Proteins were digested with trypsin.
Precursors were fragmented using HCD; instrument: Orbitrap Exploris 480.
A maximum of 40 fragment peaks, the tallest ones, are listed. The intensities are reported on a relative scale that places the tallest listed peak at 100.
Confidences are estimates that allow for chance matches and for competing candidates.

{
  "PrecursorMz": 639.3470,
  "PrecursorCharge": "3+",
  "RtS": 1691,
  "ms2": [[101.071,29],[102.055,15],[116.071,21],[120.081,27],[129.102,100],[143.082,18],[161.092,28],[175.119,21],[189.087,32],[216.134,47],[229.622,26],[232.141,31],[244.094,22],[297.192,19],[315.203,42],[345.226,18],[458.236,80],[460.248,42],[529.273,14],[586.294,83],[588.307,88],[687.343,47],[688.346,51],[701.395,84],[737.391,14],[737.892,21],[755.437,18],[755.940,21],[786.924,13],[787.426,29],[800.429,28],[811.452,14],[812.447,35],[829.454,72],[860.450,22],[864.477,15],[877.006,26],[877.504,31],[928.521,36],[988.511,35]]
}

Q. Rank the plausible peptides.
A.
* STFDKPLAQVQLQDVAR, very strong, 99%

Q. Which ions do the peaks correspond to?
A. immonium Q (101.071), immonium F (120.081), a2 (161.092), y1 (175.119), b2 (189.087), y3 (345.226), y4 (460.248), y5 (588.307), y6 (701.395), y7 (829.454), b8 (860.450), y15²⁺ (864.477), y8 (928.521), b9 (988.511)
Probably co-isolated: SKVPLKDELAKGEIIELTGAPEGR/4 at m/z 638.36, with b2 (216.134), y2 (232.141), b3 (315.203), y4 (458.236), y5 (529.273), y6 (586.294), y7 (687.343), y8 (800.429)